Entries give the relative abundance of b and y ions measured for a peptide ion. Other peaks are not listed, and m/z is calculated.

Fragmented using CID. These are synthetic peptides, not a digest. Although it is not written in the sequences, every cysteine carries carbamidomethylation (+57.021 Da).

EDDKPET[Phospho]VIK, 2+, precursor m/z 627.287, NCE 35
[
245.077,40 "b2"
260.197,150 "y2"
293.129,30 "b5++"
335.165,20 "y5++"
357.651,30 "b6++"
359.265,330 "y3"
360.104,120 "b3"
383.691,40 "y6++"
447.738,400 "y7++"
448.158,150 "b7++"
488.199,70 "b4"
497.692,80 "b8++"
505.252,800 "y8++"
540.279,180 "y4"
554.234,70 "b9++"
562.765,250 "y9++"
585.251,120 "b5"
669.322,160 "y5"
714.294,90 "b6"
766.375,1000 "y6"
894.470,110 "y7"
895.308,80 "b7"
994.377,100 "b8"
1009.497,200 "y8"
1107.461,220 "b9"
1124.523,30 "y9"
]

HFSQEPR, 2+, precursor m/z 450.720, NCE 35
[
175.119,217 "y1"
272.172,413 "y2"
285.135,696 "b2"
372.167,326 "b3"
382.190,43 "y6++"
401.214,43 "y3"
500.225,87 "b4"
529.273,65 "y4"
616.305,1000 "y5"
629.268,391 "b5"
726.321,130 "b6"
763.373,761 "y6"
]

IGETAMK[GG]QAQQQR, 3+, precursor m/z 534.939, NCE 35
[
171.113,40 "b2"
175.119,20 "y1"
280.151,20 "y4++"
300.155,60 "b3"
303.178,40 "y2"
315.670,30 "y5++"
379.699,50 "y6++"
401.203,40 "b4"
423.213,10 "b7++"
431.236,140 "y3"
472.240,100 "b5"
487.242,40 "b8++"
500.768,230 "y7++"
522.761,150 "b9++"
559.295,190 "y4"
566.288,220 "y8++"
586.790,40 "b10++"
601.807,280 "y9++"
603.281,90 "b6"
630.332,180 "y5"
650.819,20 "b11++"
652.330,460 "y10++"
714.849,30 "b12++"
716.852,330 "y11++"
745.362,1000 "y12++"
758.390,50 "y6"
845.419,30 "b7"
973.477,10 "b8"
]

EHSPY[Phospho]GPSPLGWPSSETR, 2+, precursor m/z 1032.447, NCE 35
[
354.141,30 "b3"
405.209,30 "y3"
492.241,50 "y4"
579.273,40 "y5"
608.801,20 "y11++"
657.328,20 "y12++"
676.326,1000 "y6"
685.839,10 "y13++"
694.223,20 "b5"
751.245,20 "b6"
786.830,10 "b14++"
807.353,20 "y14++"
830.346,10 "b15++"
848.297,20 "b7"
855.880,400 "y15++"
862.405,100 "y7"
894.867,10 "b16++"
899.396,480 "y16++"
919.427,300 "y8"
935.329,20 "b8"
945.391,20 "b17++"
1129.564,280 "y10"
1145.466,50 "b10"
1202.488,30 "b11"
1216.596,20 "y11"
1313.648,90 "y12"
1370.670,570 "y13"
1388.567,150 "b12"
1485.620,20 "b13"
1613.700,20 "y14"
1710.752,210 "y15"
1788.727,10 "b16"
1797.784,70 "y16"
]

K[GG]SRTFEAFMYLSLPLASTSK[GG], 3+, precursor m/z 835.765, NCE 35
[
261.156,30 "y1"
330.177,10 "b2"
348.188,50 "y2"
409.224,20 "y7++"
432.222,10 "b6++"
449.235,60 "y3"
467.741,20 "b7++"
486.278,20 "b3"
509.282,20 "y9++"
536.267,140 "y4"
541.275,40 "b8++"
565.824,10 "y10++"
587.326,20 "b4"
606.795,90 "b9++"
607.305,150 "y5"
647.356,70 "y11++"
688.327,290 "b10++"
712.876,40 "y12++"
720.389,30 "y6"
734.394,30 "b5"
744.869,460 "b11++"
786.411,50 "y13++"
788.385,310 "b12++"
817.441,1000 "y7"
821.929,70 "y14++"
844.927,130 "b13++"
863.437,20 "b6"
886.450,40 "y15++"
893.453,50 "b14++"
930.525,220 "y8"
934.474,50 "b7"
949.995,170 "b15++"
959.985,20 "y16++"
985.514,380 "b16++"
1010.508,30 "y17++"
1017.557,290 "y9"
1029.030,150 "b17++"
1079.554,110 "b18++"
1081.542,70 "b8"
1088.559,20 "y18++"
1123.070,160 "b19++"
1130.642,90 "y10"
1132.075,70 "y19++"
1212.583,50 "b9"
1293.705,30 "y11"
1375.646,20 "b10"
]